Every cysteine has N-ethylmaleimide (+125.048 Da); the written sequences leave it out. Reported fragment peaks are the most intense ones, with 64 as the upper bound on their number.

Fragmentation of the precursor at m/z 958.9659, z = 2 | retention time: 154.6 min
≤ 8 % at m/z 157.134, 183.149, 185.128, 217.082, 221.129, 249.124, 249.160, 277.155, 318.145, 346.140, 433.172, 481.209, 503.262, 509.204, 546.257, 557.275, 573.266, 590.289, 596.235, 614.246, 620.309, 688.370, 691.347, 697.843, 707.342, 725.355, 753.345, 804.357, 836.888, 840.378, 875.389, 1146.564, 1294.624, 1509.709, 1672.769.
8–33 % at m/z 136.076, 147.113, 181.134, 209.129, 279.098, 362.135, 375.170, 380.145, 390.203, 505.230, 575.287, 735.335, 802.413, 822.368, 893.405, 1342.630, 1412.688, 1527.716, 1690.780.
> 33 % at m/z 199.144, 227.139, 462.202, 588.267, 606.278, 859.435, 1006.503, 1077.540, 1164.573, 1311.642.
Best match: (ac)-AIYDTFSAFGNILSCK
How sure: 0.90
Modified residues: acetylation on the N-terminus; Chemical formula: C88H129N19O27S; Calculated mass: 1915.9026 Da; Error: +7.6 ppm; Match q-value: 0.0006; Species: Drosophila melanogaster; Precursor neutral mass: 1915.917 Da; Order taken from the database: A1-I2
Interpreted peaks: 199.144 a2, 1164.573 y10, 227.139 b2, 1006.503 y8, 462.202 y3, 859.435 y7, 588.267 b5-H2O, 1311.642 y11, 1077.540 y9, 606.278 b5, 575.287 y4, 1527.716 y13, 1690.780 y14, 735.335 b6-H2O, 380.145 int(YDT), 505.230 b4, 1412.688 y12, 362.135 int(YDT-H2O), 136.076 Imm-Y, 375.170 y2, 209.129 b2-H2O, 390.203 b3, 822.368 b7-H2O, 893.405 b8-H2O, 802.413 y6, 279.098 int(YD), 1342.630 b12, 147.113 y1, 688.370 y5, 217.082 int(DT), 753.345 b6, 1672.769 y14-H2O, 840.378 b7, 1509.709 y13-H2O, 697.843 y12-H2O^2+, 836.888 y14-H2O^2+, 221.129 int(TF-CO), 249.160 int(IY-CO), 249.124 int(TF), 277.155 int(IY), 1146.564 y10-H2O, 557.275 y4-H2O, 1294.624 y11-NH3, 725.355 a6

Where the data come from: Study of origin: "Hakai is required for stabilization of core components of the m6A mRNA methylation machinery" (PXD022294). The sample was obtained from Drosophila melanogaster. Experimental condition: strain: S2R+; material: cells; silac mix: Hakai knockdown (heavy) vs lacZ control knockdown (light), forward. Cleavage enzyme: trypsin. Precursors were fragmented using HCD; instrument: Q Exactive Plus.